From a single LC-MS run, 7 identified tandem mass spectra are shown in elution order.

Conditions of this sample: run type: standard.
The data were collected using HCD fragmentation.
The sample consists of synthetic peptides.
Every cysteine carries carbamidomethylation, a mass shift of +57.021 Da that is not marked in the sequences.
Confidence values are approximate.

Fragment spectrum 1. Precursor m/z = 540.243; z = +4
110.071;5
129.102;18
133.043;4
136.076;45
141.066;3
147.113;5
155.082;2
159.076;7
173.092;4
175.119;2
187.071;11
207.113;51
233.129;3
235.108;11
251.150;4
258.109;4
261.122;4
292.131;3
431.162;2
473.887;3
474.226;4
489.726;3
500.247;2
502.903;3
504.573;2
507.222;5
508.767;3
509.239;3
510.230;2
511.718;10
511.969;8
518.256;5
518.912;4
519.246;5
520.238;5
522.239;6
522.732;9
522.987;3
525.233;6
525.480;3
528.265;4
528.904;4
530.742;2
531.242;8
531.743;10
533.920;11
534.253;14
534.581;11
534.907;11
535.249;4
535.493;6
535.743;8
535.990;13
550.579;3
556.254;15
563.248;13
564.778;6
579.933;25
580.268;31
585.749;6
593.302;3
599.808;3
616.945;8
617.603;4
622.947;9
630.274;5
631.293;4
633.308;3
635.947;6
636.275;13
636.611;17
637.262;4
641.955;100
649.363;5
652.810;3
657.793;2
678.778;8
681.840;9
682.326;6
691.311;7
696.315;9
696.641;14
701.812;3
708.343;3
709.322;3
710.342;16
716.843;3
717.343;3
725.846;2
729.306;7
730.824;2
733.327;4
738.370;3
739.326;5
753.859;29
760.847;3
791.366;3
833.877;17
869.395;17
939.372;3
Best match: AYGEACSGPHCQRHVCLR
Match confidence: confident, 99%
Formula: C87H136N32O27S3; Intensity explained: 53%
Assignments:
175.119  y1
564.778  y8++
633.308  y9++
681.840  y10++
710.342  y11++
753.859  y12++
833.877  y13++
556.254  y13+++
869.395  y14++
579.933  y14+++
622.947  y15+++
641.955  y16+++
696.315  y17+++
235.108  b2
292.131  b3
207.113  a2
535.743  prec-H2O++++
535.990  prec-NH3++++
155.082  internal-GP
159.076  internal-GE-CO
187.071  internal-GE
258.109  internal-GEA
110.071  imm H
133.043  imm C(cam)
136.076  imm Y
580.268  y14+++ 13C

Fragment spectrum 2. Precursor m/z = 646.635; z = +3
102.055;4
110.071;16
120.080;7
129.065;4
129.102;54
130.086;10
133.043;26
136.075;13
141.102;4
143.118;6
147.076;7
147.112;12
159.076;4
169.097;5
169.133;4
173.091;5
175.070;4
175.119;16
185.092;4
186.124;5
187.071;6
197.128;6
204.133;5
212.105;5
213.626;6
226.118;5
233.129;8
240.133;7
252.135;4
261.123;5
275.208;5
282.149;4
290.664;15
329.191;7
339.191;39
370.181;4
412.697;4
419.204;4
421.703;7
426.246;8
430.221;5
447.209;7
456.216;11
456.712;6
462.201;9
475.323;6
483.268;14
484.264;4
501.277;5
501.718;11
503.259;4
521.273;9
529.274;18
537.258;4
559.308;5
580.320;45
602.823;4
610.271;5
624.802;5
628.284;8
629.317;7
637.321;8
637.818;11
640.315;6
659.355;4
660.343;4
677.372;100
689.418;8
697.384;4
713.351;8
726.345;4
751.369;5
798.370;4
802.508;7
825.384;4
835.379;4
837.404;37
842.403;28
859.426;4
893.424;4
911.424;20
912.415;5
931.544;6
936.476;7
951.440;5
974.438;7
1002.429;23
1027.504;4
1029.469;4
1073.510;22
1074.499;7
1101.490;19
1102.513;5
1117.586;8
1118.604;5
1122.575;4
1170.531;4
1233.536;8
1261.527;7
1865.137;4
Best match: TAREAPSECVCPPGPPGR
Match confidence: confident, 99%
Formula: C79H128N26O27S2; Intensity explained: 54%
Assignments:
175.119  y1
426.246  y4
213.626  y4++
483.268  y5
580.320  y6
290.664  y6++
677.372  y7
339.191  y7++
837.404  y8
419.204  y8++
936.476  y9
173.091  b2
329.191  b3
529.274  b5
713.351  b7
842.403  b8
421.703  b8++
1002.429  b9
501.718  b9++
1101.490  b10
1261.527  b11
282.149  y6-NH3++
660.343  y7-NH3
825.384  b8-NH3
412.697  b8-H2O++
501.277  a5
974.438  a9
1073.510  a10
1233.536  a11
141.102  internal-AP-CO
169.097  internal-AP
185.092  internal-PS
252.135  internal-PPG
503.259  internal-PPGPPG
102.055  imm E
133.043  imm C(cam)

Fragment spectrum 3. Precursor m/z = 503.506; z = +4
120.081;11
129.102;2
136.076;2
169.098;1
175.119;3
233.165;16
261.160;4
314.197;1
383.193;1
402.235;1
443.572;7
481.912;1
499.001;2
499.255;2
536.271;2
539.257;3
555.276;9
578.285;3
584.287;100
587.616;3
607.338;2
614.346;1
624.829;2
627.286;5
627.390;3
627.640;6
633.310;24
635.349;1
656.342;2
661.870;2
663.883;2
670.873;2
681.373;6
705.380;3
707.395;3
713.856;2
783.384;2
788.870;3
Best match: LFSGYDSSVRPAREVGDR
Match confidence: fairly confident, 90%
Formula: C86H135N27O29; Intensity explained: 77%
Assignments:
175.119  y1
443.572  y12+++
481.912  y13+++
536.271  y14+++
555.276  y15+++
584.287  y16+++
633.310  y17+++
261.160  b2
783.384  b14++
656.342  y12-NH3++
713.856  y13-NH3++
233.165  a2
499.001  prec-H2O++++
169.098  internal-PA
120.081  imm F
136.076  imm Y
499.255  prec-H2O++++ 13C

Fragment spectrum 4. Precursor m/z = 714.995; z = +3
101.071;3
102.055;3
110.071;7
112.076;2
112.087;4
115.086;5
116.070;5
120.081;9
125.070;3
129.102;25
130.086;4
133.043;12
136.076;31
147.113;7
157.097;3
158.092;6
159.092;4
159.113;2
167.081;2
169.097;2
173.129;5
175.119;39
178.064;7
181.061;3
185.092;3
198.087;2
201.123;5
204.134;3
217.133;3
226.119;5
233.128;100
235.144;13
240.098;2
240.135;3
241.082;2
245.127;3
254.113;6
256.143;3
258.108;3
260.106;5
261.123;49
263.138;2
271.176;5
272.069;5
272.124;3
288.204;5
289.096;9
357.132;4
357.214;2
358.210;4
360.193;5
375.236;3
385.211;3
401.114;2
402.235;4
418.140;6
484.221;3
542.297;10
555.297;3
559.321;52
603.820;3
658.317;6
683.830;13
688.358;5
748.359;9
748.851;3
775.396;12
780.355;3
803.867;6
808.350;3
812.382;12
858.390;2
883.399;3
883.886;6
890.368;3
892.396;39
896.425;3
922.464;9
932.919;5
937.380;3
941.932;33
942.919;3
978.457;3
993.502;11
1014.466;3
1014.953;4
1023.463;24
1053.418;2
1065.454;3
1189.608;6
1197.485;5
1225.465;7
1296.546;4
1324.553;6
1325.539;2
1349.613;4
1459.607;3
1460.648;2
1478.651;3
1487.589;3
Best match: PYVCQECGRAFSEPSSLR
Match confidence: confident, 99%
Formula: C90H139N27O30S2; Intensity explained: 75%
Assignments:
175.119  y1
288.204  y2
375.236  y3
559.321  y5
688.358  y6
775.396  y7
922.464  y8
993.502  y9
603.820  y11++
683.830  y12++
748.359  y13++
812.382  y14++
892.396  y15++
941.932  y16++
1023.463  y17++
261.123  b2
360.193  b3
158.092  y1-NH3
271.176  y2-NH3
358.210  y3-NH3
542.297  y5-NH3
1189.608  y11-NH3
803.867  y14-NH3++
883.399  y15-H2O++
883.886  y15-NH3++
932.919  y16-H2O++
1014.466  y17-H2O++
1014.953  y17-NH3++
233.128  a2
157.097  internal-PS-CO
167.081  internal-PS-H2O
173.129  internal-SL-CO
185.092  internal-PS
201.123  internal-SL
235.144  internal-YV-CO
240.098  internal-QE-H2O
254.113  internal-PSS-H2O
258.108  internal-QE
260.106  internal-VC
263.138  internal-YV
272.124  internal-PSS
289.096  internal-CQ
385.211  internal-PSSL
418.140  internal-CQE
101.071  imm Q
102.055  imm E
112.087  imm R-NH3
120.081  imm F
133.043  imm C(cam)
136.076  imm Y

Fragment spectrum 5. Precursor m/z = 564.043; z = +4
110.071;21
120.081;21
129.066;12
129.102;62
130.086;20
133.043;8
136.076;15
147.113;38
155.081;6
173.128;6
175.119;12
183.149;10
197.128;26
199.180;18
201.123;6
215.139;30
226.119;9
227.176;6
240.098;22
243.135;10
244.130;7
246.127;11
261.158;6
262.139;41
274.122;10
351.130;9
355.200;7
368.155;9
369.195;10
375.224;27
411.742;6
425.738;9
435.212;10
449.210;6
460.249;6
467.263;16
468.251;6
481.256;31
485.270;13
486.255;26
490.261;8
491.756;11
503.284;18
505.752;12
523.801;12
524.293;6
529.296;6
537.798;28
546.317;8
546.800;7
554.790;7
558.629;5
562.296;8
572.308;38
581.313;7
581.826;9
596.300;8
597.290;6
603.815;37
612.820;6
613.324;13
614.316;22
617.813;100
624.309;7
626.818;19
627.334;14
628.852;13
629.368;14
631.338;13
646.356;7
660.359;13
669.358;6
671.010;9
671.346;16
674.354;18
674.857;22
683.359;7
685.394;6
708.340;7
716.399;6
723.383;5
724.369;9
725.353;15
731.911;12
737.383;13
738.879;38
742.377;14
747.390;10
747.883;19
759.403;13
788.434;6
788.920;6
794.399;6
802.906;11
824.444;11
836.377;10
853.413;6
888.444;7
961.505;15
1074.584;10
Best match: ELLARVCHLCIEQQQLDK
Match confidence: confident, 99%
Formula: C95H161N29O30S2; Intensity explained: 57%
Assignments:
147.113  y1
262.139  y2
375.224  y3
503.284  y4
631.338  y5
759.403  y6
888.444  y7
671.010  y16+++
243.135  b2
490.261  b8++
546.800  b9++
626.818  b10++
683.359  b11++
747.883  b12++
129.102  y1-H2O
130.086  y1-NH3
244.130  y2-H2O
485.270  y4-H2O
486.255  y4-NH3
613.324  y5-H2O
614.316  y5-NH3
742.377  y6-NH3
824.444  b7-H2O
961.505  b8-H2O
481.256  b8-H2O++
1074.584  b9-H2O
537.798  b9-H2O++
617.813  b10-H2O++
674.354  b11-H2O++
674.857  b11-NH3++
738.879  b12-H2O++
802.906  b13-H2O++
215.139  a2
199.180  internal-LL-CO
227.176  internal-LL
246.127  internal-LC-CO
274.122  internal-LC
110.071  imm H
133.043  imm C(cam)
671.346  y16+++ 13C

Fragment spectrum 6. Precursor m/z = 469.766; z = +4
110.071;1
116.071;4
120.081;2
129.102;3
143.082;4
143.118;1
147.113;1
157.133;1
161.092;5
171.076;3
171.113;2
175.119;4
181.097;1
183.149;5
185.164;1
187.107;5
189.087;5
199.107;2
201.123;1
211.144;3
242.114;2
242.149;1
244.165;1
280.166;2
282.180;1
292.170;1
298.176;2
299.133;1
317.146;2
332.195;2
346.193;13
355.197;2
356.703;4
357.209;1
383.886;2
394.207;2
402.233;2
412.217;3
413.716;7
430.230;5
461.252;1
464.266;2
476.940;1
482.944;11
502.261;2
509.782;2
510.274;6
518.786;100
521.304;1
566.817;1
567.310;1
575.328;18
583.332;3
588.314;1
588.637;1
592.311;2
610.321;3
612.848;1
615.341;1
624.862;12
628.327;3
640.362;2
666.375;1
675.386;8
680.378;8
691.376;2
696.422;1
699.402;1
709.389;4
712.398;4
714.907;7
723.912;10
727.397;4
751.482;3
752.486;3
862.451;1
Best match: STAGLPTVLPLSAHEARR
Match confidence: confident, 99%
Formula: C81H138N26O25; Intensity explained: 78%
Assignments:
175.119  y1
413.716  y7++
518.786  y9++
346.193  y9+++
575.328  y10++
383.886  y10+++
624.862  y11++
675.386  y12++
723.912  y13++
482.944  y13+++
189.087  b2
317.146  b4
430.230  b5
628.327  b7
727.397  b8
461.252  y8-H2O++
509.782  y9-H2O++
510.274  y9-NH3++
566.817  y10-NH3++
666.375  y12-H2O++
714.907  y13-H2O++
171.076  b2-H2O
242.114  b3-H2O
299.133  b4-H2O
412.217  b5-H2O
610.321  b7-H2O
709.389  b8-H2O
161.092  a2
402.233  a5
699.402  a8
143.118  internal-GL-CO
171.113  internal-GL
181.097  internal-PT-H2O
183.149  internal-LP-CO
199.107  internal-PT
201.123  internal-TV
211.144  internal-LP
242.149  internal-AGL
280.166  internal-PTV-H2O
298.176  internal-PTV
110.071  imm H

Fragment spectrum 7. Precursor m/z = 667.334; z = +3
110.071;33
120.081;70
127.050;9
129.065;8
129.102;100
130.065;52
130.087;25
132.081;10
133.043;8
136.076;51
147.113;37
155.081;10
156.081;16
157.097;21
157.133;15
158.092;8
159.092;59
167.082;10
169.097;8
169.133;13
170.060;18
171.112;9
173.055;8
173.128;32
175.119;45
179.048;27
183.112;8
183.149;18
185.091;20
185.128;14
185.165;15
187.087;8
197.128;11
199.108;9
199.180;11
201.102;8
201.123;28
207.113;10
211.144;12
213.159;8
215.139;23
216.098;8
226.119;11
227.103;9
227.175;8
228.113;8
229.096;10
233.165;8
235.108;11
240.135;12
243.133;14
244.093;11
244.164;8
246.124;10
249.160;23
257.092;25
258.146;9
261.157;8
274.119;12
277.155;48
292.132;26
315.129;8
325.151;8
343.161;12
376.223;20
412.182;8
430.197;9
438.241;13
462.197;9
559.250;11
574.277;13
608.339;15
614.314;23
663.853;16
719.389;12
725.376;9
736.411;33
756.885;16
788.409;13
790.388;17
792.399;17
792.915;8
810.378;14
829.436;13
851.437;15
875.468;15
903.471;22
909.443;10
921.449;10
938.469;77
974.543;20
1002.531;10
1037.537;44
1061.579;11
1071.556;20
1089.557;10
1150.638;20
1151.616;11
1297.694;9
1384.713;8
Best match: WSPSGTSFLVSDQSRFAK
Match confidence: confident, 99%
Formula: C90H134N24O28; Intensity explained: 32%
Assignments:
147.113  y1
183.112  y3++
736.411  y6
851.437  y7
938.469  y8
1037.537  y9
1297.694  y11
1384.713  y12
274.119  b2
129.102  y1-H2O
130.087  y1-NH3
201.123  y2-NH3
719.389  y6-NH3
921.449  y8-NH3
246.124  a2
343.161  internal-PSGT
430.197  internal-VSDQ
120.081  imm F
159.092  imm W